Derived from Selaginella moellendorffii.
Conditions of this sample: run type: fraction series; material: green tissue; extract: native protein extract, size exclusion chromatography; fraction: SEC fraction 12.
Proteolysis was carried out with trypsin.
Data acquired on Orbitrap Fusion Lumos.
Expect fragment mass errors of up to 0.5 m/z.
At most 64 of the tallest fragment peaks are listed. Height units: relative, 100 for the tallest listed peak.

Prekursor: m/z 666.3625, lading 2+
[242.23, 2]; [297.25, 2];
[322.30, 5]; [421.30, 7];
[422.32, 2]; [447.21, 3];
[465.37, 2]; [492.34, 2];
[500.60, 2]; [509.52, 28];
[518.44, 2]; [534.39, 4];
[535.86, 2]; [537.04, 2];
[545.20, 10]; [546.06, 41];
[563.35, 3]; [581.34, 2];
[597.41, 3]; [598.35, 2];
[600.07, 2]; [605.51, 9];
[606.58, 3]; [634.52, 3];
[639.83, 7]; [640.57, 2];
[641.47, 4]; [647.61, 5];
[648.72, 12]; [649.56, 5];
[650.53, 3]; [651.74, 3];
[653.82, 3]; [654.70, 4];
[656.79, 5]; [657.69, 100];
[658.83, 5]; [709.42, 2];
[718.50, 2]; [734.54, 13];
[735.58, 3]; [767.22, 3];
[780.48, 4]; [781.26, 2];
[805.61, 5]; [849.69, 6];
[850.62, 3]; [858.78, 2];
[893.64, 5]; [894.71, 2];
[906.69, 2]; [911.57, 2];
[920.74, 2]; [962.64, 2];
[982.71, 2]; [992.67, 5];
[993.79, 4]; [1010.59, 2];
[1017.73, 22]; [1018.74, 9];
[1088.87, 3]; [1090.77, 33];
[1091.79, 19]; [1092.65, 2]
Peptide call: QLPSTASSNLVSK
Probability: 0.98
Calculated mass: 1330.7092 Da | Share of listed intensity explained: 55% | Order not shown by the fragments: Q1-L2, P3-T5, S8-K13
Assignments: precursor-H2O 2+ 657.69 | y11 2+ 546.06 | y11 1090.77 | b5-H2O 509.52 | y11 isotope 1091.79 | y7 734.54 | y8 805.61 | b3-NH3 322.30 | y6 647.61 | y7 isotope 735.58 | b10-NH3 982.71